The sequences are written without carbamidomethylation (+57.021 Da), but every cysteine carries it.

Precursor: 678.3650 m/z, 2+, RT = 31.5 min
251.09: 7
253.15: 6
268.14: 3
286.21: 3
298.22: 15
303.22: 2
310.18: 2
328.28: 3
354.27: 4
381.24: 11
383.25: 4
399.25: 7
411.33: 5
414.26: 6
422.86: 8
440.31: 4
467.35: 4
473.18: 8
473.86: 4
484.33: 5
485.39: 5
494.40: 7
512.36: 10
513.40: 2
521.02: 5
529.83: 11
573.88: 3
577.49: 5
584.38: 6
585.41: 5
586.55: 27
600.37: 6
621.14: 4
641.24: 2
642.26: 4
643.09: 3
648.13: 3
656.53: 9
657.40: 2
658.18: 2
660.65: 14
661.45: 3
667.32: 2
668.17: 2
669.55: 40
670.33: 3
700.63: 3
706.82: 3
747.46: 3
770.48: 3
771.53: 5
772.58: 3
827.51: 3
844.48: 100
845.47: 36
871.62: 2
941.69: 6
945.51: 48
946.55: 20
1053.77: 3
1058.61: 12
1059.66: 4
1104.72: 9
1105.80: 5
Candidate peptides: {"ALLLTPFCHQR": "near certain, 99%"}
Modified residues: only the fixed ones | Molecular formula: C61H98N18O15S | Theoretical neutral mass: 1354.7180 Da | Share of listed intensity explained: 65% | Bonds covered: 8 of 10 | Neutral mass: 1354.715 Da
Assignments: 844.48 (y6) | 945.51 (y7) | 669.55 (precursor-H2O 2+) | 845.47 (y6 isotope) | 586.55 (y9 2+) | 946.55 (y7 isotope) | 298.22 (b3) | 1058.61 (y8) | 529.83 (y8 2+) | 512.36 (b5) | 422.86 (y6 2+) | 494.40 (b5-H2O) | 600.37 (y4) | 411.33 (b4) | 1059.66 (y8 isotope) | 440.31 (y3) | 747.46 (y5) | 286.21 (y2-NH3) | 827.51 (y6-NH3) | 1053.77 (b9) | 303.22 (y2) | 513.40 (b5 isotope)

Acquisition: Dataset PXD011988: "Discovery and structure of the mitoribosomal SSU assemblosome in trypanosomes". The sample originates from Trypanosoma brucei brucei TREU927. Sample details: strain: TREU927; material: affinity-purified mitoribosomal small subunit assembly intermediate. Protein cleavage by trypsin. Instrument: LTQ Orbitrap Elite. The fragment scans are low resolution (about ±0.5 m/z).